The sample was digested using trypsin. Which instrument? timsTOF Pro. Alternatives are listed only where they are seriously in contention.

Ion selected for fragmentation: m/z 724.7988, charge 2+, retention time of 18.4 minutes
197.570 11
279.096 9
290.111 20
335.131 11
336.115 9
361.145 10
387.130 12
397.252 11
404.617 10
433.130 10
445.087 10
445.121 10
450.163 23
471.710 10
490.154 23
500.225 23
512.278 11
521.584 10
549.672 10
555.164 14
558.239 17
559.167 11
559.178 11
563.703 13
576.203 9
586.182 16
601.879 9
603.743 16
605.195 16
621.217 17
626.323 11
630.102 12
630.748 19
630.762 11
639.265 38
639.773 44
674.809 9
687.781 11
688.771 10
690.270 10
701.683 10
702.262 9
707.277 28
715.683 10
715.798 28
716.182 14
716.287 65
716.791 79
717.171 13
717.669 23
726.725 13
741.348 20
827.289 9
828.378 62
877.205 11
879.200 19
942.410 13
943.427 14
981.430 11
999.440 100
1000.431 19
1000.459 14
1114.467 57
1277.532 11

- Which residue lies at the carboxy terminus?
  Lysine, symbol K.

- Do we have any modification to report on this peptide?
  Modifications to report: none.

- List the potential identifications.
  GNYDGNSDNDHLK [99%]

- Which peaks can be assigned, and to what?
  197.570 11 ?
279.096 9 int(YD)
290.111 20 ?
335.131 11 b3
336.115 9 int(YDG)
361.145 10 ?
387.130 12 ?
397.252 11 y3
404.617 10 ?
433.130 10 b4-17
445.087 10 ?
445.121 10 ?
450.163 23 b4
471.710 10 y8^2
490.154 23 b5-17
500.225 23 y9^2
512.278 11 y4
521.584 10 ?
549.672 10 ?
555.164 14 ?
558.239 17 ?
559.167 11 ?
559.178 11 ?
563.703 13 ?
576.203 9 ?
586.182 16 ?
601.879 9 ?
603.743 16 ?
605.195 16 ?
621.217 17 b6
626.323 11 y5
630.102 12 ?
630.748 19 ?
630.762 11 y11-17^2
639.265 38 y11^2
639.773 44 y11^2 isotope
674.809 9 ?
687.781 11 y12-17^2
688.771 10 ?
690.270 10 ?
701.683 10 ?
702.262 9 ?
707.277 28 ?
715.683 10 ?
715.798 28 precursor-18^2
716.182 14 ?
716.287 65 precursor-17^2
716.791 79 precursor-17^2 isotope
717.171 13 ?
717.669 23 ?
726.725 13 ?
741.348 20 y6
827.289 9 ?
828.378 62 y7
877.205 11 ?
879.200 19 ?
942.410 13 y8
943.427 14 ?
981.430 11 y9-18
999.440 100 y9
1000.431 19 ?
1000.459 14 ?
1114.467 57 y10
1277.532 11 y11

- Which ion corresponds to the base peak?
  The identity of the m/z 999.440 peak is y9: the last 9 residues (GNSDNDHLK), charge 1+.

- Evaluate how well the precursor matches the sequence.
  The m/z should be 724.8055 in theory, so the error is -9.2 ppm.

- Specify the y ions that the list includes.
  y3, y4, y5, y6, y7, y8, y9, y10 and y11.

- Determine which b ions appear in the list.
  b3, b4 and b6.